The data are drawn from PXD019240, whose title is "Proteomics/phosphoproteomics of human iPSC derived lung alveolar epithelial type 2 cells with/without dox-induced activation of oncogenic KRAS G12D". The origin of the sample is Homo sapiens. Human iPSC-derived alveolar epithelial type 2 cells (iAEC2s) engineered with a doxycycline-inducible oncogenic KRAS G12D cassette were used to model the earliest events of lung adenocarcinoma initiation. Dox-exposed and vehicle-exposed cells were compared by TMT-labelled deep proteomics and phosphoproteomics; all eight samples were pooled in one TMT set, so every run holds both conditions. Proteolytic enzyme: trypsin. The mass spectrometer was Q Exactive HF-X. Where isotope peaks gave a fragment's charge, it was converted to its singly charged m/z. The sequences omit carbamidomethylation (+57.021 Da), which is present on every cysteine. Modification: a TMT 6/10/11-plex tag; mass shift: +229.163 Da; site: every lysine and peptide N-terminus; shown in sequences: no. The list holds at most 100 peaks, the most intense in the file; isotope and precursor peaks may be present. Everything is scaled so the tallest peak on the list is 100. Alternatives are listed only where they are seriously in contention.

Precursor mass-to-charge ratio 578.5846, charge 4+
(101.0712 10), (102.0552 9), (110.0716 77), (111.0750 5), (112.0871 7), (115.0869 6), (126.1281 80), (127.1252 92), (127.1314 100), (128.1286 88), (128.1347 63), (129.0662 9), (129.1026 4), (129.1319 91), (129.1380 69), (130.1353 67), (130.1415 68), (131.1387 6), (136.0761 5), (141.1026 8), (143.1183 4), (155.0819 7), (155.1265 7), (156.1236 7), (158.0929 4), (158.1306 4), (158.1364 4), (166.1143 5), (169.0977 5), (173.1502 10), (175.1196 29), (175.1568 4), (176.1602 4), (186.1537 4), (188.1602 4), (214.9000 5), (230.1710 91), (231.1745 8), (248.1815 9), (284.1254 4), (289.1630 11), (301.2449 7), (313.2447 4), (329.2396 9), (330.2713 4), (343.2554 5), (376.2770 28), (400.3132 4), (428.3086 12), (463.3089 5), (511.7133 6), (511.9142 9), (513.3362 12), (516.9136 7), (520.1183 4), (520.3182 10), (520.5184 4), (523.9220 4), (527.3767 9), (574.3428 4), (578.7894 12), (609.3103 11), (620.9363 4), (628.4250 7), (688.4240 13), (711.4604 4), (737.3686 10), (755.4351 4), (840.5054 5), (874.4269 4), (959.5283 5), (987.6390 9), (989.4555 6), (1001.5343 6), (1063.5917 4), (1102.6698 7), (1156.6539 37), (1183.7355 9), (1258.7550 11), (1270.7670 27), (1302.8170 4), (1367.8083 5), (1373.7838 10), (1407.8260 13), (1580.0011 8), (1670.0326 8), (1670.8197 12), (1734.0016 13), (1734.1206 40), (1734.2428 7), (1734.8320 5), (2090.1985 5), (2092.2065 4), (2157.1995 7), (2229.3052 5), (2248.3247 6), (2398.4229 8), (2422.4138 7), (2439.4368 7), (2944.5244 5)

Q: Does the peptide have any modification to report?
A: Yes. Modification(s): oxidation on M5.

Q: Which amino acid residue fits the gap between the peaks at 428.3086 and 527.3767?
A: The observed gap, 99.0681, agrees with the residue mass of valine (V), 99.0684.

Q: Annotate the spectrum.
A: 376.2770 -> y1, 513.3362 -> y2, 755.4351 -> y5, 1183.7355 -> y7, 1270.7670 -> y8, 1407.8260 -> y9, 329.2396 -> b1, 428.3086 -> b2, 527.3767 -> b3, 628.4250 -> b4, 711.4604 -> b5-CH4SO, 840.5054 -> b6-CH4SO, 959.5283 -> b14-H2O^2+, 301.2449 -> a1, 400.3132 -> a2, 102.0552 -> imm. E, 110.0716 -> imm. H, 230.1710 -> cleaved tag, 126.1281 -> reporter ion, 127.1252 -> reporter ion, 127.1314 -> reporter ion, 128.1286 -> reporter ion, 128.1347 -> reporter ion, 129.1319 -> reporter ion, 129.1380 -> reporter ion, 130.1353 -> reporter ion, 130.1415 -> reporter ion, 131.1387 -> reporter ion, 111.0750 -> imm. H 13C, 231.1745 -> cleaved tag 13C

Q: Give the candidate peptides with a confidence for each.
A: VVVTM(ox)EHSAKGNAHK
How sure: very strong